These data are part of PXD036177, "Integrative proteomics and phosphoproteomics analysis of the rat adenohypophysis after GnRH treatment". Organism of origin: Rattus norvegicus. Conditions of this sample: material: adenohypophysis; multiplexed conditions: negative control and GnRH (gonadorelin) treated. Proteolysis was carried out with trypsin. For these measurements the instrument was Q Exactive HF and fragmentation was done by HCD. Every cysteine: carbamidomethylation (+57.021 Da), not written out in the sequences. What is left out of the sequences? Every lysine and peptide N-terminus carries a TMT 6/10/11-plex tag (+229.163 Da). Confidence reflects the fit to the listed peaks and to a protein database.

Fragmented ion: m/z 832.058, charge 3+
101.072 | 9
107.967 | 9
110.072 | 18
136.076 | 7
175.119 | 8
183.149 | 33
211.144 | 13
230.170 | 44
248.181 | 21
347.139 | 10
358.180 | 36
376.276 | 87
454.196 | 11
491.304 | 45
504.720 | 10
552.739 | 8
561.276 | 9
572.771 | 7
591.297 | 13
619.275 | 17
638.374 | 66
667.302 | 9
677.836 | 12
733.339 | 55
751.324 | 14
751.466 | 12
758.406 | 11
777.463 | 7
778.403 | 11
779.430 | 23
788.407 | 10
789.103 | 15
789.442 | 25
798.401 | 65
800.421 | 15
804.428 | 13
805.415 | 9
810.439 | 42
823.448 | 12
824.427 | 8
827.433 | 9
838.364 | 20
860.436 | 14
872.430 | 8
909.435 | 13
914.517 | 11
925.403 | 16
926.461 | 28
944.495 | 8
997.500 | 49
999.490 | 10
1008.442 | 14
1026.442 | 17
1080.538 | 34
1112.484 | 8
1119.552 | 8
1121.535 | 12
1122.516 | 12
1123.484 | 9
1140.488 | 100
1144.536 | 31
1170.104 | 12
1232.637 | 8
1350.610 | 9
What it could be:
1) ETMCSSTNPIM(+15.99)AQCFDK (confidence 99%)
Modifications: oxidation on M11; Elemental formula: C97[13C]8H170N24[15N]2O35S4; Share of listed intensity explained: 60%; Bonds covered: 13 of 16; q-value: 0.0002; Protein: Unconventional myosin-Ic (Myo1c, Q63355); Species: Rattus norvegicus; Precursor neutral mass: 2493.152 Da; Order taken from the database: E1-M3, P9-I10
Peak labels:
101.072 | 9 immonium Q
107.967 | 9 unknown
110.072 | 18 unknown
136.076 | 7 unknown
175.119 | 8 unknown
183.149 | 33 int(PI-CO)
211.144 | 13 int(PI)
230.170 | 44 tag ion
248.181 | 21 unknown
347.139 | 10 int(M(+15.99)AQ)
358.180 | 36 int(PIM(+15.99))
376.276 | 87 y1
454.196 | 11 unknown
491.304 | 45 y2
504.720 | 10 unknown
552.739 | 8 unknown
561.276 | 9 unknown
572.771 | 7 y7++
591.297 | 13 b3
619.275 | 17 unknown
638.374 | 66 y3
667.302 | 9 unknown
677.836 | 12 y9++
733.339 | 55 unknown
751.324 | 14 b4
751.466 | 12 unknown
758.406 | 11 unknown
777.463 | 7 unknown
778.403 | 11 unknown
779.430 | 23 unknown
788.407 | 10 unknown
789.103 | 15 unknown
789.442 | 25 unknown
798.401 | 65 y4
800.421 | 15 unknown
804.428 | 13 unknown
805.415 | 9 unknown
810.439 | 42 unknown
823.448 | 12 unknown
824.427 | 8 unknown
827.433 | 9 unknown
838.364 | 20 b5
860.436 | 14 unknown
872.430 | 8 unknown
909.435 | 13 y5-NH3
914.517 | 11 unknown
925.403 | 16 b6
926.461 | 28 y5
944.495 | 8 unknown
997.500 | 49 y6
999.490 | 10 unknown
1008.442 | 14 b7-H2O
1026.442 | 17 b7
1080.538 | 34 y7-CH4SO
1112.484 | 8 unknown
1119.552 | 8 unknown
1121.535 | 12 unknown
1122.516 | 12 unknown
1123.484 | 9 unknown
1140.488 | 100 b8
1144.536 | 31 y7
1170.104 | 12 unknown
1232.637 | 8 unknown
1350.610 | 9 b10